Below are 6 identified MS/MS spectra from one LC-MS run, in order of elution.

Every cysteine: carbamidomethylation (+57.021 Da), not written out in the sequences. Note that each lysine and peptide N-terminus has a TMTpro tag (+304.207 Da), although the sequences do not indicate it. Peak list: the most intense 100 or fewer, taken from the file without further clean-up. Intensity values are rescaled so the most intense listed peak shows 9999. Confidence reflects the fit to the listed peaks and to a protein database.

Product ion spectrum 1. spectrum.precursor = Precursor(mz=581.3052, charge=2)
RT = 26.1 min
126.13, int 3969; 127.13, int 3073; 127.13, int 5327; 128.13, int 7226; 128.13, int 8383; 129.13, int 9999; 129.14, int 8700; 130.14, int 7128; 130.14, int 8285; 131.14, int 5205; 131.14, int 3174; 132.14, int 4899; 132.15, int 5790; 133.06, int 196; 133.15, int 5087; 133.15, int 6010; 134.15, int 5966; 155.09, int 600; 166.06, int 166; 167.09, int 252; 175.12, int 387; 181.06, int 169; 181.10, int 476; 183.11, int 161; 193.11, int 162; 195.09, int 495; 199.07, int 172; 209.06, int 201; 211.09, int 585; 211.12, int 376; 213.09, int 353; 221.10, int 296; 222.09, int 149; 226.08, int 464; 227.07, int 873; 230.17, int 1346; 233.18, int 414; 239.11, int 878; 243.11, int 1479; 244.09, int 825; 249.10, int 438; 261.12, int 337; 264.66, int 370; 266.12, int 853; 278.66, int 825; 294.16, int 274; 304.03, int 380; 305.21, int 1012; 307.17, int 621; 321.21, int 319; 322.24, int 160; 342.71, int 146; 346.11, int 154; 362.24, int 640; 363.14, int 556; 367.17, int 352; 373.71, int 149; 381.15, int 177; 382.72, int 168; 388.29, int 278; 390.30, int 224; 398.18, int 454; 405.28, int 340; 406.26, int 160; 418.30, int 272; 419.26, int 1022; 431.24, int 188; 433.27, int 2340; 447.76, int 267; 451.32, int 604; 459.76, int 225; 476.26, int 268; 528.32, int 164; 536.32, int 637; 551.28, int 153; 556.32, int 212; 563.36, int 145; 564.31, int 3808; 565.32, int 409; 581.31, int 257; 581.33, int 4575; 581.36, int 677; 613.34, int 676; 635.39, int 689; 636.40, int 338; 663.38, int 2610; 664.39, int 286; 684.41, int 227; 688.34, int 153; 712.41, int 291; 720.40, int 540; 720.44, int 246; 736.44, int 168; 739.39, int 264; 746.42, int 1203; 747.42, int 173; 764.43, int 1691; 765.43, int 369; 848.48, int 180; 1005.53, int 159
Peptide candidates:
* GAMVTHQN - confident
Explained intensity: 81%
Specificity: one end was not made by the enzyme
Order not fixed by the main ion series: Q7-N8
What each peak is: 129.13: reporter; 129.14: reporter; 128.13: reporter; 130.14: reporter; 128.13: reporter; 130.14: reporter; 133.15: reporter; 134.15: reporter; 132.15: reporter; 127.13: reporter; 131.14: reporter; 133.15: reporter; 132.14: reporter; 126.13: reporter; 564.31: b_3; 131.14: reporter; 127.13: reporter; 663.38: b_4; 433.27: b_2; 764.43: b_5; 243.11: y_2-H2O; 746.42: b_5-H2O; 305.21: cleaved tag; 244.09: y_2-NH3; 635.39: a_4; 362.24: b_1; 536.32: a_3; 398.18: y_3; 565.32: b_3+i; 765.43: b_5+i; 367.17: int THQ; 405.28: a_2; 261.12: y_2; 664.39: b_4+i; 581.31: parent^2; 381.15: y_3-NH3; 747.42: b_5-H2O+i; 736.44: a_5

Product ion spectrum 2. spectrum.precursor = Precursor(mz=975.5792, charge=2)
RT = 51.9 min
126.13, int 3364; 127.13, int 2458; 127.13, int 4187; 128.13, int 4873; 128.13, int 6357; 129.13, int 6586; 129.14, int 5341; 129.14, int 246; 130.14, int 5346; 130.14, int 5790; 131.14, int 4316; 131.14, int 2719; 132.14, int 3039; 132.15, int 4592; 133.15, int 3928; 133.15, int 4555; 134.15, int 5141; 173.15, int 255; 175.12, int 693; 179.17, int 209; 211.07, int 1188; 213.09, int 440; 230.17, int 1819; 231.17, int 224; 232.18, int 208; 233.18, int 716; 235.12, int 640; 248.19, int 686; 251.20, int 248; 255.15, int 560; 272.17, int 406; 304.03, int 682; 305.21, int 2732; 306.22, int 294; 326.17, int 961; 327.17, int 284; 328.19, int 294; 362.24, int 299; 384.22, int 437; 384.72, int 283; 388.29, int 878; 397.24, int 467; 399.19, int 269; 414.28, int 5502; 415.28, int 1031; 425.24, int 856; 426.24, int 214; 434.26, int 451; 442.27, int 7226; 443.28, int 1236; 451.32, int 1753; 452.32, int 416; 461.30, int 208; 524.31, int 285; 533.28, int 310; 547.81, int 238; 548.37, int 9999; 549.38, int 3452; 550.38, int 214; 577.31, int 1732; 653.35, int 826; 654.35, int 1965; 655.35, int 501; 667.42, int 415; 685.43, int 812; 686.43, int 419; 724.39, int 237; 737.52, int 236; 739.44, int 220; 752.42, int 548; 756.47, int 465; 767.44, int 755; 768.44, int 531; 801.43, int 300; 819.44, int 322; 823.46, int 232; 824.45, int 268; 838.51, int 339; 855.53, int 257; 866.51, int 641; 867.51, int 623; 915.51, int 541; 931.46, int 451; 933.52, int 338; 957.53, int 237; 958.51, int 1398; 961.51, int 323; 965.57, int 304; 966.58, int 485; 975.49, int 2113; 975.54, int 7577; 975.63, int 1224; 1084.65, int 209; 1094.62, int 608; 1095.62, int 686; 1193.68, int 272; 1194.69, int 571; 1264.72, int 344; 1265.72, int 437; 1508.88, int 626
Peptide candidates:
* HPDLVVEVAHPK with an M+1 precursor - confident
Explained intensity: 80%
Order not fixed by the main ion series: P2-D3
What each peak is: 548.37: y_2; 442.27: b_1; 129.13: reporter; 128.13: reporter; 130.14: reporter; 414.28: a_1; 130.14: reporter; 129.14: reporter; 134.15: reporter; 128.13: reporter; 132.15: reporter; 133.15: reporter; 131.14: reporter; 127.13: reporter; 133.15: reporter; 549.38: y_2+i; 126.13: reporter; 132.14: reporter; 305.21: cleaved tag; 131.14: reporter; 127.13: reporter; 654.35: b_3; 451.32: y_1; 443.28: b_1+i; 415.28: a_1+i; 326.17: int PDL; 425.24: int PDLV; 653.35: int PDLVVE; 685.43: y_3; 767.44: b_4; 1095.62: b_7+i; 866.51: b_5; 235.12: int HP; 867.51: b_5+i; 1094.62: b_7; 1194.69: b_8+i; 768.44: b_4+i; 655.35: b_3+i; 966.58: b_6+i; 756.47: y_4; 213.09: int PD; 1265.72: b_9+i; 686.43: y_3+i; 452.32: y_1+i; 667.42: y_3-H2O; 1264.72: b_9; 838.51: y_5-NH3; 965.57: b_6; 306.22: cleaved tag+i; 328.19: int DLV; 524.31: int PDLVV; 327.17: int PDL+i; 1193.68: b_8; 855.53: y_5; 129.14: reporter; 547.81: b_7^2; 739.44: y_4-NH3; 550.38: y_2+2i; 426.24: int PDLV+i

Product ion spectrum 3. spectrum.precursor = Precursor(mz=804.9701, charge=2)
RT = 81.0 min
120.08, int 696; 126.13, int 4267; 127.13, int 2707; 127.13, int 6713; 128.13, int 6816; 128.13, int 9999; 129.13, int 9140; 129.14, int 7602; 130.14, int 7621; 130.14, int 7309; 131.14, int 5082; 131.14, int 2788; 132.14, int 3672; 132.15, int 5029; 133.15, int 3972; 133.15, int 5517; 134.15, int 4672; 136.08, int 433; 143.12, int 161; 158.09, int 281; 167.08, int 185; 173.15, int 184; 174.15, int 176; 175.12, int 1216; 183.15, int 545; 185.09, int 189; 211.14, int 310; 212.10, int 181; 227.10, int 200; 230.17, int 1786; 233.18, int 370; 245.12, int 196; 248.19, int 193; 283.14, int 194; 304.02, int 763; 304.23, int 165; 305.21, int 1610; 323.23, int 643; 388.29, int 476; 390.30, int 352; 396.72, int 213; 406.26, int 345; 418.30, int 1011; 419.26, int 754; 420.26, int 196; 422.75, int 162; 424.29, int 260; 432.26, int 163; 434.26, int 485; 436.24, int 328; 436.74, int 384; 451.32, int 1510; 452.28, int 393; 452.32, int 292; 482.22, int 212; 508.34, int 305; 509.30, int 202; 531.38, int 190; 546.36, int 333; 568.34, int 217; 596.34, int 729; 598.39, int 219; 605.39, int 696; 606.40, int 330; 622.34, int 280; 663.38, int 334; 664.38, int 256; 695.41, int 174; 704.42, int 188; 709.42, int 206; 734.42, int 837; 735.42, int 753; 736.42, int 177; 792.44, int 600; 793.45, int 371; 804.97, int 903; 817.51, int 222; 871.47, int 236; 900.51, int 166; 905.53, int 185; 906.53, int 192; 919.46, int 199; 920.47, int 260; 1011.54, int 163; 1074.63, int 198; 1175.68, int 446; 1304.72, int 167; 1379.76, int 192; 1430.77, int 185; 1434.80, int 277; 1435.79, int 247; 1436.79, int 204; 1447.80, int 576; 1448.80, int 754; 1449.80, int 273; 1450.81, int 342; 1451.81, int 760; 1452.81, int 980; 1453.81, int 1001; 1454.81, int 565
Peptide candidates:
* ETSIGILSAAVSR with an M+1 precursor - fairly confident
Explained intensity: 77%
Order not fixed by the main ion series: T2-S3, I4-G5, L7-A9, A10-S12
What each peak is: 128.13: reporter; 129.13: reporter; 130.14: reporter; 129.14: reporter; 130.14: reporter; 128.13: reporter; 127.13: reporter; 133.15: reporter; 131.14: reporter; 132.15: reporter; 134.15: reporter; 126.13: reporter; 133.15: reporter; 132.14: reporter; 131.14: reporter; 127.13: reporter; 305.21: cleaved tag; 175.12: y_1; 792.44: b_5; 434.26: b_1; 793.45: b_5+i; 406.26: a_1; 158.09: y_1-NH3; 622.34: b_3; 245.12: y_2-NH3; 906.53: b_6+i; 905.53: b_6; 432.26: y_4

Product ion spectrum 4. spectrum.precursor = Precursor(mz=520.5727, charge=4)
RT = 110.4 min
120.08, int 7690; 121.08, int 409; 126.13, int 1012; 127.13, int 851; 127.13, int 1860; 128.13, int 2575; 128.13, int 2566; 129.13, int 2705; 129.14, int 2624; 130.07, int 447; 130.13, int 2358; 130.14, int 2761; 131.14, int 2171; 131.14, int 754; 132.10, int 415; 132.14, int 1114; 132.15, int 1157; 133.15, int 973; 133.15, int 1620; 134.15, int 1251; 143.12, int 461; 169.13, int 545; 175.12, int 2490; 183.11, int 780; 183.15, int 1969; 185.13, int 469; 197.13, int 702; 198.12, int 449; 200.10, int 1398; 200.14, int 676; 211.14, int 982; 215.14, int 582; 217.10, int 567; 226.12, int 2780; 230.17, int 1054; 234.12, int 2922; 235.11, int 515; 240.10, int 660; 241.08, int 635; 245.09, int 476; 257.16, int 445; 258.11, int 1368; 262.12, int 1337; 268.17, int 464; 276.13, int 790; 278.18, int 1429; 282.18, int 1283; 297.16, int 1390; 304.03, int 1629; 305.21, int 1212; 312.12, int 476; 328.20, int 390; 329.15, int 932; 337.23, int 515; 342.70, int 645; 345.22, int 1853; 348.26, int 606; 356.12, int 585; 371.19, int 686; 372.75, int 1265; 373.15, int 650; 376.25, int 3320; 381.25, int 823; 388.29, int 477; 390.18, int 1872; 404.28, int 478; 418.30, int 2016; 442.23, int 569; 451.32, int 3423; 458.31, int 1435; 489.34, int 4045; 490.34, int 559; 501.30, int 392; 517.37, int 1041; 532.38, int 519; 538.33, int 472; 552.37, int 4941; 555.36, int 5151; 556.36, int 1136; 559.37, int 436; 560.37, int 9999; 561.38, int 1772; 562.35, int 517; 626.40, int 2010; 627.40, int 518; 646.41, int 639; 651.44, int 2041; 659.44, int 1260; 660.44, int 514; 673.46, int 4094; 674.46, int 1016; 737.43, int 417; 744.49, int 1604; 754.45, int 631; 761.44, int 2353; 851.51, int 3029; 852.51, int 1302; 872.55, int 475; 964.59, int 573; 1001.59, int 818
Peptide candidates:
* ALALAQEILPQAPIAVR with an M+1 precursor - confident
Explained intensity: 59%
Order not fixed by the main ion series: A15-V16
What each peak is: 560.37: b_3; 555.36: y_5; 673.46: b_4; 489.34: b_2; 376.25: b_1; 851.51: y_8; 130.14: reporter; 129.13: reporter; 129.14: reporter; 128.13: reporter; 128.13: reporter; 175.12: y_1; 130.13: reporter; 131.14: reporter; 626.40: y_6; 127.13: reporter; 345.22: y_3; 561.38: b_3+i; 133.15: reporter; 744.49: b_5; 458.31: y_4; 278.18: y_5^2; 297.16: int PQA; 852.51: y_8+i; 282.18: int API; 134.15: reporter; 305.21: cleaved tag; 132.15: reporter; 556.36: y_5+i; 132.14: reporter; 674.46: b_4+i; 126.13: reporter; 133.15: reporter; 329.15: int AQE; 127.13: reporter; 381.25: int PIAV; 1001.59: b_7; 131.14: reporter; 371.19: int QEI; 754.45: y_7; 348.26: a_1; 964.59: y_9; 442.23: int LAQE; 490.34: b_2+i; 532.38: a_3; 627.40: y_6+i; 872.55: b_6; 538.33: y_5-NH3; 257.16: y_2-NH3; 737.43: y_7-NH3; 328.20: y_3-NH3

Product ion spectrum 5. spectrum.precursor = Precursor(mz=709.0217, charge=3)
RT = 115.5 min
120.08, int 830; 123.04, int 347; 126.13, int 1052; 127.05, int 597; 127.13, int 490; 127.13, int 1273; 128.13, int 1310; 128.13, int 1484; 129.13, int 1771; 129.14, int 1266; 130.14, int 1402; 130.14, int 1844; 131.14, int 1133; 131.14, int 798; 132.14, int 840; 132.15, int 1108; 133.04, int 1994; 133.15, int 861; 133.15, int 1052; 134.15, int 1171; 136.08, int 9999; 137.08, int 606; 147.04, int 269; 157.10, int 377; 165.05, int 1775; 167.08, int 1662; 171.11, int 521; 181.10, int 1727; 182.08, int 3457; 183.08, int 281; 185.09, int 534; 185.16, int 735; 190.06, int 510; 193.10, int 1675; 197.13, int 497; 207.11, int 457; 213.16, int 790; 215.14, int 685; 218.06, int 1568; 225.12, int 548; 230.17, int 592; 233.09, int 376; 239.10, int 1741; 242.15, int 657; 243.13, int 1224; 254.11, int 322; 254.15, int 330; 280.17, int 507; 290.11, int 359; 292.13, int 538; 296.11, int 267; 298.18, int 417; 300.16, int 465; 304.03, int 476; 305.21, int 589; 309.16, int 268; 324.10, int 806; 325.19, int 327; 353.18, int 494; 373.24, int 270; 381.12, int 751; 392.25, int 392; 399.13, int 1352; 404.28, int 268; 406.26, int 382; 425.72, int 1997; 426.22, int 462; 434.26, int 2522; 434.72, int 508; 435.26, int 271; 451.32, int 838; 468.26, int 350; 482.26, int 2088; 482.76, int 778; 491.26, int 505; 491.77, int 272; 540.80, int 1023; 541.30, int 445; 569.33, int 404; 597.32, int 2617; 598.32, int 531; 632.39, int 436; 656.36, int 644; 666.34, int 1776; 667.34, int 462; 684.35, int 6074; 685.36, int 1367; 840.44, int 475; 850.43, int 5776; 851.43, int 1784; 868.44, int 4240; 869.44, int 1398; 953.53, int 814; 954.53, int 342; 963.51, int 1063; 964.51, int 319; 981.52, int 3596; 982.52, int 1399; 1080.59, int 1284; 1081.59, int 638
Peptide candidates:
* EYSPSLVLELGAYCGY - confident
Explained intensity: 81%
Specificity: one end was not made by the enzyme
Order not fixed by the main ion series: P4-S5, L8-Y13
What each peak is: 136.08: Y immonium; 684.35: b_3; 850.43: b_5-H2O; 868.44: b_5; 981.52: b_6; 182.08: y_1; 597.32: b_2; 434.26: b_1; 133.04: C(cam) immonium; 130.14: reporter; 851.43: b_5-H2O+i; 666.34: b_3-H2O; 129.13: reporter; 239.10: y_2; 167.08: int SP-H2O; 218.06: int CG; 128.13: reporter; 130.14: reporter; 982.52: b_6+i; 869.44: b_5+i; 685.36: b_3+i; 399.13: y_3; 128.13: reporter; 1080.59: b_7; 127.13: reporter; 129.14: reporter; 243.13: int LE; 134.15: reporter; 131.14: reporter; 132.15: reporter; 963.51: b_6-H2O; 133.15: reporter; 126.13: reporter; 133.15: reporter; 132.14: reporter; 953.53: a_6; 324.10: int YC; 131.14: reporter; 213.16: int LV; 381.12: y_3-H2O; 185.16: int LV-CO; 215.14: int LE-CO; 242.15: int LGA; 656.36: a_3; 1081.59: b_7+i; 137.08: Y immonium+i; 305.21: cleaved tag; 225.12: int LE-H2O; 292.13: int GAY; 185.09: int SP; 598.32: b_2+i; 171.11: int LG; 190.06: int CG-CO; 280.17: int PSL-H2O; 127.13: reporter; 840.44: a_5; 300.16: int ELG; 667.34: b_3-H2O+i; 298.18: int PSL; 569.33: a_2; 406.26: a_1; 157.10: int SP-CO; 954.53: a_6+i; 964.51: b_6-H2O+i; 183.08: y_1+i; 435.26: b_1+i; 296.11: int YC-CO

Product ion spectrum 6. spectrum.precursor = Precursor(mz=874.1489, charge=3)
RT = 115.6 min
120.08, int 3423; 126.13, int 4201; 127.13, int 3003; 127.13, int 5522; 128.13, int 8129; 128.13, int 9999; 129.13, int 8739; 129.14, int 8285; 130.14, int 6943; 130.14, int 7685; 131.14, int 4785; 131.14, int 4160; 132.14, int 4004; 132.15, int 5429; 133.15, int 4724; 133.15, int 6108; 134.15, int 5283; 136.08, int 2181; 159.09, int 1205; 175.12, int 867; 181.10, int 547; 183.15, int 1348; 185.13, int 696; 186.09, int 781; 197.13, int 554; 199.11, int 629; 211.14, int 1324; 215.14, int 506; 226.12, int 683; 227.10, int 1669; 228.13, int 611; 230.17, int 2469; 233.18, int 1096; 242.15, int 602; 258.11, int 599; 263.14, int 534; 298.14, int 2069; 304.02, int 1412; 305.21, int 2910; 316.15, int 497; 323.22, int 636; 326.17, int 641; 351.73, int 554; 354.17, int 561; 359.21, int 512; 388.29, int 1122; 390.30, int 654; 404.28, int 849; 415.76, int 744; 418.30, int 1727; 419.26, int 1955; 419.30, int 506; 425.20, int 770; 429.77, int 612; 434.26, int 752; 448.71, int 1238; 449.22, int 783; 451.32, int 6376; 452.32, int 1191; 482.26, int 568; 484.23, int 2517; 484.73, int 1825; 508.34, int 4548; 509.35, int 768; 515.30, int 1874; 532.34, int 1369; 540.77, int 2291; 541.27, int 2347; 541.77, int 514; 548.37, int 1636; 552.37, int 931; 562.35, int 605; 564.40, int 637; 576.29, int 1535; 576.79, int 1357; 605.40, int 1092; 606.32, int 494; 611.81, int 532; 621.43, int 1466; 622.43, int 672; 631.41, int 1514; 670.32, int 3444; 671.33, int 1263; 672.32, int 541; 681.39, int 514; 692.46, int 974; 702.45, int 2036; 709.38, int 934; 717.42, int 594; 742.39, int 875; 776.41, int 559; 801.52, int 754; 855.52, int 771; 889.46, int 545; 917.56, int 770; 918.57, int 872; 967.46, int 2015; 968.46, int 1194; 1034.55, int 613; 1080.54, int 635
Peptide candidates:
* M(+15.99)SMPEALAAATINAAYALGK with an M+2 precursor - fairly confident
Explained intensity: 66%
Order not fixed by the main ion series: M1-M3, P4-A6, A8-A15
What each peak is: 128.13: reporter; 129.13: reporter; 129.14: reporter; 128.13: reporter; 130.14: reporter; 130.14: reporter; 451.32: y_1; 133.15: reporter; 127.13: reporter; 132.15: reporter; 134.15: reporter; 131.14: reporter; 133.15: reporter; 508.34: y_2; 126.13: reporter; 131.14: reporter; 132.14: reporter; 670.32: b_3; 127.13: reporter; 305.21: cleaved tag; 136.08: Y immonium; 298.14: int PEA; 967.46: b_6; 621.43: y_3; 671.33: b_3+i; 968.46: b_6+i; 452.32: y_1+i; 692.46: y_4; 855.52: y_5; 509.35: y_2+i; 622.43: y_3+i; 1080.54: b_7; 242.15: int ALG; 482.26: int PEALA; 606.32: b_3-CH4SO

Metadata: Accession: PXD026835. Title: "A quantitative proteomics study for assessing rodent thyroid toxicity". The sample under study is from Rattus norvegicus. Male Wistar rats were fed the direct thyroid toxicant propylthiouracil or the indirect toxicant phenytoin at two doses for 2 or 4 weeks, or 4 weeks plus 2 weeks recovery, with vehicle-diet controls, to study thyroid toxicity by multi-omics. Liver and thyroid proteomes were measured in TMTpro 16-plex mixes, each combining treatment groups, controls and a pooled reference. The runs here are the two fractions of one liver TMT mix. Sample details: strain: Wistar (RjHan:WI), male; material: liver; fraction: 1. Protease: trypsin. Fragmentation: HCD; instrument: Q Exactive HF.